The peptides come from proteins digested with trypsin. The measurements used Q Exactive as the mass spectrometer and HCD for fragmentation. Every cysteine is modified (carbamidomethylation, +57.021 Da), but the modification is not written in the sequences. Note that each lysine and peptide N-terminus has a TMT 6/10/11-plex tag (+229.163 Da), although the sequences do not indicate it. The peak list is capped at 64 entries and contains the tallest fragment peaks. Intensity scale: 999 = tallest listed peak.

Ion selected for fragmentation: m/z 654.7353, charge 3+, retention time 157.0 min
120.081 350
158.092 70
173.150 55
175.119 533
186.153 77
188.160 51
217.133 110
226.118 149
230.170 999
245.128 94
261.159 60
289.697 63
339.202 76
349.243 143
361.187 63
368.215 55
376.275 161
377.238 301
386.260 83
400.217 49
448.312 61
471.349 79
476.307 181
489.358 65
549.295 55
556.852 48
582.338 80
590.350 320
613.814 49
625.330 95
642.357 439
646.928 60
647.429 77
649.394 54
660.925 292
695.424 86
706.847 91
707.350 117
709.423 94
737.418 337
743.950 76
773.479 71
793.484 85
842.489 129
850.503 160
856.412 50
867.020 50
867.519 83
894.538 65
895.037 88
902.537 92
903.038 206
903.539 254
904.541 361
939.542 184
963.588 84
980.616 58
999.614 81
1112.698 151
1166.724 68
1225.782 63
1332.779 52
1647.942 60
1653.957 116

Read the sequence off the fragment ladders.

The precursor sits at m/z 654.7353 with charge 3+, so the neutral mass is 1961.184 Da.

y ladder as read from the C-terminus, with water plus a proton (19.018) as the base:
y1 175.119: +156.101 = R
y 642.357: +467.238 = a gap (residues unknown)
y 999.614: +357.257 = K(+229.16)
y 1112.698: +113.084 = L/I
y 1225.782: +113.084 = L/I
Going from the last y ion to the whole peptide (MH+): 736.41 = a gap (residues unknown)

From a start of one proton (1.007), the b ions read from the N-terminal end:
b1 377.238: +376.231 = F with the terminal +229.16
b2 476.307: +99.069 = V
b3 590.350: +114.043 = N
b4 737.418: +147.068 = F
b5 850.503: +113.085 = L/I
b6 963.588: +113.085 = L/I

Together the steps give FVNFLLK<467.238>R, with each open stretch written as its mass. Any L could be I.

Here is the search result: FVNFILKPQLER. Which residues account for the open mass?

- PQLE: calculated 467.238, observed 467.238
Peptide mass: 1961.187 Da (calculated).

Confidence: 0.99
Assignments:
175.12 y1
642.36 y5
999.61 y6
1112.70 y7
556.85 y7++
1225.78 y8
743.95 y10++
793.48 y11++
377.24 b1
476.31 b2
590.35 b3
737.42 b4
850.50 b5
963.59 b6
660.93 b7++
773.48 b9++
894.54 b11++
158.09 y1-NH3
400.22 y3-NH3
625.33 y5-NH3
349.24 a1
448.31 a2
709.42 a4
226.12 PQ internal
261.16 FI internal
339.20 PQL internal
361.19 VNF internal
471.35 LK internal
120.08 F immonium
230.17 whole tag
895.04 b11++ iso1